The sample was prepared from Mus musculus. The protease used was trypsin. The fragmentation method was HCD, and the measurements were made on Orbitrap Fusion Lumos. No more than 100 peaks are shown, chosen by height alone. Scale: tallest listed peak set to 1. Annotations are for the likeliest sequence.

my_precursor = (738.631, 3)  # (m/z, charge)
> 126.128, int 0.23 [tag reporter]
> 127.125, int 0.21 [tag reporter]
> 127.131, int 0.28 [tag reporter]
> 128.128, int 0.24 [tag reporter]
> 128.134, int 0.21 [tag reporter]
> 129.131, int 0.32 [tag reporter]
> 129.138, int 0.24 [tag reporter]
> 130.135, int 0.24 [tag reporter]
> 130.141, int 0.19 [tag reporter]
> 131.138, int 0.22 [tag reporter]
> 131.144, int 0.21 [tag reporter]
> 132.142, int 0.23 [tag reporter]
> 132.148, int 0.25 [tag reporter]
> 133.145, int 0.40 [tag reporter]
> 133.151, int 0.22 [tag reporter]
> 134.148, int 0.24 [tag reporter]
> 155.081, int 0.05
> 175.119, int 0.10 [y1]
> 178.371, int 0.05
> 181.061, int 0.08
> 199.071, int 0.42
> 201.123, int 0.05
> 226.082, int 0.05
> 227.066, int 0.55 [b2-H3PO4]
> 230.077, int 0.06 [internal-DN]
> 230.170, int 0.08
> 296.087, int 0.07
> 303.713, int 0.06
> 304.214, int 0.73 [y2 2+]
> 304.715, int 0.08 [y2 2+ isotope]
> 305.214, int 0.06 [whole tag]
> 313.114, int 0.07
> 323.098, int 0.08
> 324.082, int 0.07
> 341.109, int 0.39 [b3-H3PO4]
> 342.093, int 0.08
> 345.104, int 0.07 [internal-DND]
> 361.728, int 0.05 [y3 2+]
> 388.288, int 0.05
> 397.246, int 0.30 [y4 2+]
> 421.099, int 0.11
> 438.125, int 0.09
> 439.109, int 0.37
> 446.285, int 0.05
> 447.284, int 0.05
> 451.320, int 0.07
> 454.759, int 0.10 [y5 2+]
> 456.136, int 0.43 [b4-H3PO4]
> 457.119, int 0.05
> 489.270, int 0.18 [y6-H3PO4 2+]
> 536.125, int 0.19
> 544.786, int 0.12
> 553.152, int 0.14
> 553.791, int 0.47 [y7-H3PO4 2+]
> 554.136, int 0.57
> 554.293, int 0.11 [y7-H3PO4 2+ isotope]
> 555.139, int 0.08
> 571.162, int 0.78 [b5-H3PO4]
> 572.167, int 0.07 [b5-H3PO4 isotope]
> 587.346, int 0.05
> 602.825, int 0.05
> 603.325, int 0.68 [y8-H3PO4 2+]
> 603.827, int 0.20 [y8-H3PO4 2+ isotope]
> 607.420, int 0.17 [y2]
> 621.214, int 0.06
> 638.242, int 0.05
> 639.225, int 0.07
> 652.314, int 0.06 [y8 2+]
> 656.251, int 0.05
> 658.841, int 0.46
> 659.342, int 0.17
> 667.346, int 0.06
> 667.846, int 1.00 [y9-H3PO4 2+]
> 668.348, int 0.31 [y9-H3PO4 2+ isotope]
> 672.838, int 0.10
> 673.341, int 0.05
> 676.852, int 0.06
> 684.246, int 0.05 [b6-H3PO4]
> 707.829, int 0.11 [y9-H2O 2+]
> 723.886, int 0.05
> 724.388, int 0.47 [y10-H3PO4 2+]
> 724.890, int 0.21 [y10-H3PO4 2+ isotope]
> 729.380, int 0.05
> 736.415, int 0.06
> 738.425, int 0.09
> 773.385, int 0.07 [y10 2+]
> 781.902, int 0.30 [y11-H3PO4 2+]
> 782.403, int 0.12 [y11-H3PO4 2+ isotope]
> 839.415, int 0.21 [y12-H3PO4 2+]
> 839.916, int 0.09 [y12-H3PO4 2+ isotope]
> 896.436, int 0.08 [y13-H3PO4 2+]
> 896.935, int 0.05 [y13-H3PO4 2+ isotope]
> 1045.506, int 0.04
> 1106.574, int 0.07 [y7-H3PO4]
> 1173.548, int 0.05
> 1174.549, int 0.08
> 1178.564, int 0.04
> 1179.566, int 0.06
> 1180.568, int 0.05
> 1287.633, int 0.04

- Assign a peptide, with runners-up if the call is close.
  (+42.01)-S(+79.97)DNDDIEVES(+79.97)DADK(+304.21)R
Certainty: almost certain, 99%
Other contenders: n/a

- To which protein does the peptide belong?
  Isoform 2 of Protein max (Max, P28574-2), residues 2 to 16.

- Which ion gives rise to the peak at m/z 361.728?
  m/z 361.728, ion y3 2+, the last 3 residues (DKR), charge 2+.

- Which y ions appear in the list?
  y1, y2, y3, y4, y5, y8 and y10.